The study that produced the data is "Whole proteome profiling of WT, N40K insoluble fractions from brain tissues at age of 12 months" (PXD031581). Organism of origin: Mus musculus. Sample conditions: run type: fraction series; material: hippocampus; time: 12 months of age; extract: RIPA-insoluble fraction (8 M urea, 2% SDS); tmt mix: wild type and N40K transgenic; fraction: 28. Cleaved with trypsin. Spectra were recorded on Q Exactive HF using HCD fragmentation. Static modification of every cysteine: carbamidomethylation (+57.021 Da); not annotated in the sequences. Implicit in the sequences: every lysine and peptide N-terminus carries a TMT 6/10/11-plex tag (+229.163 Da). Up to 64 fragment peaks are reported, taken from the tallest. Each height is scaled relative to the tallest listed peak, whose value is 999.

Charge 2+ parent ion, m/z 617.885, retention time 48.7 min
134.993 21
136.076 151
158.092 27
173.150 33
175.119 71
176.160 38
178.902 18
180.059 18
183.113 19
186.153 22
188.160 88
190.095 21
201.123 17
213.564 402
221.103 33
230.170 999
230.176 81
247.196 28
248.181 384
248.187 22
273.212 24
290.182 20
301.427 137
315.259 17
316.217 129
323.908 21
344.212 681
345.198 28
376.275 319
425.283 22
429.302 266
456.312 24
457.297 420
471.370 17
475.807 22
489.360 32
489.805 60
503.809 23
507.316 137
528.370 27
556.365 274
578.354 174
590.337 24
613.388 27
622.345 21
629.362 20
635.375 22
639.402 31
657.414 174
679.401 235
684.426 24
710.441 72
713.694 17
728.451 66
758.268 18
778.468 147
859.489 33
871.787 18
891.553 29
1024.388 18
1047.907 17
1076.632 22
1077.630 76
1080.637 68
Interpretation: NIVTAMK, probability 0.99
Monoisotopic mass: 1233.7521 Da
Explained intensity: 65%
Backbone bonds with an ion: 6 of 6
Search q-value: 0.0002
Protein: Flavin reductase (NADPH) (Blvrb, Q923D2)
Position in protein: 93-99
Residues whose order the peaks leave open: none
Marked peaks:
y1 376.275
y2 507.316
y3 578.354
y4 679.401
y5 778.468
y6 891.553
b1 344.212
b2 457.297
b3 556.365
b4 657.414
b5 728.451
b6 859.489
b4-H2O 639.402
b5-H2O 710.441
a1 316.217
a2 429.302
a3 528.370
int. VT-H2O 183.113
int. VT 201.123
cleaved tag 230.170